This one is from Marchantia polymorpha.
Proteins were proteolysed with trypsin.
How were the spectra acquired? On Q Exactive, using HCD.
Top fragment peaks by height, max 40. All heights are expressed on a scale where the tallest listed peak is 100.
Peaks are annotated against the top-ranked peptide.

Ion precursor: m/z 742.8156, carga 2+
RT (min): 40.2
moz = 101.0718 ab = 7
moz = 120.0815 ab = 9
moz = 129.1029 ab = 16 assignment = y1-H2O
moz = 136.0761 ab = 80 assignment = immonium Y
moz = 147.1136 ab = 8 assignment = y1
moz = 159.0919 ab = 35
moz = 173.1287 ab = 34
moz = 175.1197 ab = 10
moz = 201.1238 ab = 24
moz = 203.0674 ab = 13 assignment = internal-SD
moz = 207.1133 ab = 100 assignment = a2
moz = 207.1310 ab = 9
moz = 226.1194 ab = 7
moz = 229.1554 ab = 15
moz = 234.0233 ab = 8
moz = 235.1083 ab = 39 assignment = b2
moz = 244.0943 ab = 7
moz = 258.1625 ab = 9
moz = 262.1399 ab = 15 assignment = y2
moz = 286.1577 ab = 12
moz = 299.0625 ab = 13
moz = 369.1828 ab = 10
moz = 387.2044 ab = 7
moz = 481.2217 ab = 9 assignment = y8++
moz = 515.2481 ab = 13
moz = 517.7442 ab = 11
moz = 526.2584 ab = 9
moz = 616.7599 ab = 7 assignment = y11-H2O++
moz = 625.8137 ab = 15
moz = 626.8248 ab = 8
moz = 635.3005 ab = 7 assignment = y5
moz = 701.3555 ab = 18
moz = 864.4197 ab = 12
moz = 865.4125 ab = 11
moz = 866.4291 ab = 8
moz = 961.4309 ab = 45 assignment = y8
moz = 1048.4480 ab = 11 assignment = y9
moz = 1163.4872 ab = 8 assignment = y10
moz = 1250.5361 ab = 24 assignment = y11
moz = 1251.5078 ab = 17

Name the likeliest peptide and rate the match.
AYSDSPNDEMIDK
Reliability: firm
Could also be: nothing close

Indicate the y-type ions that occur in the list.
y1, y2, y5, y8, y9, y10 and y11.

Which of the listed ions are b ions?
b2.

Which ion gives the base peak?
The identity of the m/z 207.1133 peak is a2: the first 2 residues (AY), charge 1+, minus CO.